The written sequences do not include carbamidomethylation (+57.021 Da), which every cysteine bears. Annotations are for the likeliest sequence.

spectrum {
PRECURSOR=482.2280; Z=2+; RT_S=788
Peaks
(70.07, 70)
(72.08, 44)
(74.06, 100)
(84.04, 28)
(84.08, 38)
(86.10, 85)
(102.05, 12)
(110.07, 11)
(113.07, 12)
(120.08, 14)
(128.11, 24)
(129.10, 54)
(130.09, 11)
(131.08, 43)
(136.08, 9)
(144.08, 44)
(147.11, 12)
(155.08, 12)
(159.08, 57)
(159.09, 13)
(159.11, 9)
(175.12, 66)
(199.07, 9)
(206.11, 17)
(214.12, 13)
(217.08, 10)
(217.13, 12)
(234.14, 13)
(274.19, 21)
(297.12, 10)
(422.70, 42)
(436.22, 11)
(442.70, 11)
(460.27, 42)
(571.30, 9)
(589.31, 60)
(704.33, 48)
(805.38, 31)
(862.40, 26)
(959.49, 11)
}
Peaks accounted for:
- 175.12: y1 +R
- 274.19: y2 +V
- 460.27: y3 +W
- 589.31: y4 +E
- 704.33: y5 +D
- 805.38: y6 +T
- 862.40: y7 +G
- 159.08: b2 +TG
- 571.30: y4-H2O
- 422.70: y7-H2O++
- 74.06: a1
- 131.08: a2
- 199.07: int(TD-H2O)
- 217.08: int(TD)
- 72.08: Imm-V
- 84.04: Imm-E-H2O
- 102.05: Imm-E
- 159.09: Imm-W
Best candidate: TGTDEWVR [99%]
Mods: none
Formula: C41H62N12O15
Monoisotopic mass: 962.4458 Da
Stretches of unproven order: none

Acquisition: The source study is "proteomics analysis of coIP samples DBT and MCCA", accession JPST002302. Organism(s): Mus musculus. Sample details: genotype: wild type; treatment: anti-MCCA antibody pull-down. The peptides result from digestion with trypsin. Precursors were fragmented using HCD; instrument: Q Exactive.